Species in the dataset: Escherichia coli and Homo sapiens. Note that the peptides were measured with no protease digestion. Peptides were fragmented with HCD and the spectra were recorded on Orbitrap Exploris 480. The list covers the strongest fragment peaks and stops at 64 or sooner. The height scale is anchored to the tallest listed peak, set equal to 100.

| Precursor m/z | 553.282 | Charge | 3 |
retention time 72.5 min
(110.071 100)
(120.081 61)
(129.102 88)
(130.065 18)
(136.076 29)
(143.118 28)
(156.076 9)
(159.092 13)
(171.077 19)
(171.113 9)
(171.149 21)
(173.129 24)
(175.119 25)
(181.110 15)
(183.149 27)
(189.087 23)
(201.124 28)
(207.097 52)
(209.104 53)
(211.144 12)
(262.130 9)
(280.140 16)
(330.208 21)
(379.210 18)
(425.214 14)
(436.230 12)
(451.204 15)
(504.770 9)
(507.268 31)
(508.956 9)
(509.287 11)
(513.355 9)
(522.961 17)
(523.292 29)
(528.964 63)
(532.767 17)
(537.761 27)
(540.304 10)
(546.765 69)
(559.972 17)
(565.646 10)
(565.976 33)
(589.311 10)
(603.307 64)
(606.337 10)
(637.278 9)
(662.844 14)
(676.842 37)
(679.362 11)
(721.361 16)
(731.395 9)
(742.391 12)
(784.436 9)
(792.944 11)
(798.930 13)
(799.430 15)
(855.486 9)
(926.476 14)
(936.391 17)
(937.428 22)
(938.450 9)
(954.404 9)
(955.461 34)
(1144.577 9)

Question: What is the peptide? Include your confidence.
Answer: {"HAAVGAVDFSHLFVTS": "99%"}

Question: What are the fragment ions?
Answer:
y2	207.097
b2	209.104
b3	280.140
b4	379.210
b5	436.230
b6	507.268
b7	606.337
b8	721.361
b10	955.461
b11++	546.765
b12++	603.307
b13++	676.842
y2-H2O	189.087
b3-H2O	262.130
b11-H2O++	537.761
a2	181.110
int AV-CO	143.118
int AV	171.113
int VT-CO	173.129
int VT	201.124
imm H	110.071
imm F	120.081

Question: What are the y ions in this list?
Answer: y2.

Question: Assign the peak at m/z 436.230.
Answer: The signal at m/z 436.230 is annotated b5: the first 5 residues (HAAVG), charge 1+.

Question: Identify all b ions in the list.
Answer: b2, b3, b4, b5, b6, b7, b8, b10, b11, b12 and b13.

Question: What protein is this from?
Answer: Cytoplasmic dynein 1 intermediate chain 2 (DYNC1I2, Q13409, Homo sapiens), residues 485 to 500.